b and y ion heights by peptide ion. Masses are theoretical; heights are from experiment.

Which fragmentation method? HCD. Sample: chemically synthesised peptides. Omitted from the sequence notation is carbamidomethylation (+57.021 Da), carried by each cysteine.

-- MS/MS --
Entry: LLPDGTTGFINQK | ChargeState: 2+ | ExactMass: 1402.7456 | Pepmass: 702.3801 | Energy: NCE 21
m/z|int|Ion
227.175|5.00|b2+
389.214|1.00|y3+
589.296|100.00|y11++
645.838|2.00|y12++
1177.585|5.00|y11+

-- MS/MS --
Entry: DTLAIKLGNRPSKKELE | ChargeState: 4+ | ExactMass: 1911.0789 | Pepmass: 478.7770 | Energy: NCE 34
m/z|int|Ion
148.060|27.00|y1+
217.082|31.01|b2+
261.145|10.00|y2+
330.166|4.00|b3+
390.187|1.00|y3+
401.203|3.00|b4+
424.242|3.00|y11+++
466.940|33.01|y12+++
504.635|24.00|y13+++
518.282|8.00|y4+
528.314|81.98|y14+++
550.807|4.00|y9++
551.321|2.00|b15+++
566.009|100.00|y15+++
579.317|66.99|y10++
599.691|13.00|y16+++
635.859|83.01|y11++
699.907|60.99|y12++
756.449|17.00|y13++
791.967|10.00|y14++
830.462|2.00|y7+

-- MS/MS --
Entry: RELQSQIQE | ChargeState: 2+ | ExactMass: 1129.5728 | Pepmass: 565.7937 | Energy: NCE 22
m/z|int|Ion
148.060|17.00|y1+
276.119|52.00|y2+
286.151|2.00|b2+
371.696|16.00|b6++
389.203|15.00|y3+
399.235|5.00|b3+
428.238|38.99|b7++
492.267|33.01|b8++
517.262|3.00|y4+
527.294|24.00|b4+
604.294|8.00|y5+
614.326|7.00|b5+
732.352|2.00|y6+
742.384|71.00|b6+
855.468|100.00|b7+
983.527|29.00|b8+

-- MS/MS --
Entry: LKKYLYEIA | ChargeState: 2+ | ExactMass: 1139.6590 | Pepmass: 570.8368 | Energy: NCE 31
m/z|int|Ion
203.139|50.00|y2+
242.186|12.00|b2+
370.281|3.00|b3+
405.250|11.00|b6++
469.771|37.99|b7++
514.295|4.00|y8++
526.313|26.00|b8++
533.345|12.00|b4+
646.429|18.01|b5+
809.492|15.00|b6+
899.487|16.00|y7+
938.535|100.00|b7+
1027.582|4.00|y8+
1051.619|3.00|b8+

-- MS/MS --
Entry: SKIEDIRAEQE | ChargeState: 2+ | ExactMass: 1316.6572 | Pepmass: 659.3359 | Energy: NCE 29
m/z|int|Ion
216.134|100.00|b2+
329.218|41.99|b3+
458.261|17.00|b4+
551.772|2.00|y9++
573.288|22.00|b5+
615.820|18.01|y10++
632.300|56.98|y5+
686.372|10.00|b6+
745.384|35.01|y6+
860.411|45.00|y7+
989.453|100.00|y8+
1102.537|98.00|y9+

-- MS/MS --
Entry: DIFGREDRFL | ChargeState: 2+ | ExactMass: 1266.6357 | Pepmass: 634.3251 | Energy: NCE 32
m/z|int|Ion
229.118|15.00|b2+
435.271|23.00|y3+
495.244|30.00|b8++
520.270|20.00|y8++
550.298|13.00|y4+
568.778|4.00|b9++
576.812|100.00|y9++
589.309|5.00|b5+
679.341|9.00|y5+
718.352|10.00|b6+
833.379|21.00|b7+

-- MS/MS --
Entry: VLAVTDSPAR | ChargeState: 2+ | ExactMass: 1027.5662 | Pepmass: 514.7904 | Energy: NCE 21
m/z|int|Ion
213.160|74.02|b2+
284.197|48.00|b3+
323.661|1.00|y6++
343.209|4.00|y3+
373.196|2.00|y7++
383.265|23.00|b4+
408.714|9.00|y8++
430.241|11.00|y4+
465.256|11.00|y9++
484.313|5.00|b5+
545.268|18.99|y5+
599.340|2.00|b6+
646.315|79.00|y6+
686.372|1.00|b7+
745.384|33.01|y7+
816.421|100.00|y8+
929.505|4.00|y9+

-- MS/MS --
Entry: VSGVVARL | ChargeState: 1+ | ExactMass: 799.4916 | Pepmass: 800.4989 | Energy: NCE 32
m/z|int|Ion
187.108|7.00|b2+
244.129|38.99|b3+
288.203|8.00|y2+
343.198|100.00|b4+
359.240|10.00|y3+
442.266|24.00|b5+
458.309|6.00|y4+
513.303|10.00|b6+
614.398|8.00|y6+
669.404|50.98|b7+

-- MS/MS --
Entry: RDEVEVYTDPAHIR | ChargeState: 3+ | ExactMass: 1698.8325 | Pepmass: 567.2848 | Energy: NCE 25
m/z|int|Ion
175.119|4.00|y1+
297.180|72.02|y5++
315.148|4.00|b5++
354.693|12.00|y6++
364.682|8.00|b6++
405.217|16.00|y7++
425.262|8.00|y3+
446.214|8.00|b7++
486.749|20.00|y8++
496.299|8.00|y4+
496.738|12.00|b8++
500.246|12.00|b4+
536.283|4.00|y9++
593.352|100.00|y5+
629.289|56.01|b5+
706.826|4.00|b12++
708.379|32.01|y6+
728.357|100.00|b6+
809.426|39.99|y7+
891.421|24.00|b7+
972.490|16.00|y8+
992.468|4.00|b8+
1107.495|28.00|b9+

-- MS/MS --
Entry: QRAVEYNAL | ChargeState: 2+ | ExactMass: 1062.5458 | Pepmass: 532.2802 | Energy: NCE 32
m/z|int|Ion
132.102|27.00|y1+
203.139|28.00|y2+
285.167|5.00|b2+
292.661|7.00|b5++
317.182|2.00|y3+
356.204|4.00|b3+
374.193|5.00|b6++
431.214|15.00|b7++
455.272|29.00|b4+
466.733|17.00|b8++
584.315|100.00|b5+
747.378|64.99|b6+
861.421|77.98|b7+
932.458|23.00|b8+